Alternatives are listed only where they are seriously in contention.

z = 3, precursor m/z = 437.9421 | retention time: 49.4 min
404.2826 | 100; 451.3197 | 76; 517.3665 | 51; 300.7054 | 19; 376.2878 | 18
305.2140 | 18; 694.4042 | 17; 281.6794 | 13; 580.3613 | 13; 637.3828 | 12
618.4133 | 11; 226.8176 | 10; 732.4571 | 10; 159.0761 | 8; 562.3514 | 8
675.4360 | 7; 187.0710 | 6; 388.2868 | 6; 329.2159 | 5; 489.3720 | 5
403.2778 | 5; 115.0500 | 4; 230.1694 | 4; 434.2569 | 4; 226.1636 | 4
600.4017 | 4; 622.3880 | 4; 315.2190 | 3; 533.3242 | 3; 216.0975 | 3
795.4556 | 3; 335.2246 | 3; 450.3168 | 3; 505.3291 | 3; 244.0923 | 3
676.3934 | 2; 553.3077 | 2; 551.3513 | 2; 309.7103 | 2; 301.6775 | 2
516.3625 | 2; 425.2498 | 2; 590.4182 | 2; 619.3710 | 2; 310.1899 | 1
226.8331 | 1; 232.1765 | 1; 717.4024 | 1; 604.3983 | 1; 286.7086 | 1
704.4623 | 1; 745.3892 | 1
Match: (+304.21)-VITGGEK(+304.21) (very high, 99%)
PTMs: a TMTpro tag on the N-terminus and a TMTpro tag on K7; Monoisotopic mass: 1310.8055 Da; Precursor mass error: -0.8 ppm; Backbone bonds with an ion: 6 of 6
Fragment matches:
115.0500,int(GG)
159.0761,int(TG)
187.0710,int(GE)
216.0975,int(TGG)
226.1636,y_1++
244.0923,int(GGE)
281.6794,y_2-H2O++
305.2140,whole tag
310.1899,y_3-H2O++
376.2878,a_1
404.2826,b_1
451.3197,y_1
489.3720,a_2
517.3665,b_2
562.3514,y_2-H2O
580.3613,y_2
590.4182,a_3
600.4017,b_3-H2O
618.4133,b_3
619.3710,y_3-H2O
637.3828,y_3
675.4360,b_4
676.3934,y_4-H2O
694.4042,y_4
704.4623,a_5
732.4571,b_5
795.4556,y_5

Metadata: Proteins were cut into peptides with trypsin. MS used: Orbitrap Fusion Lumos.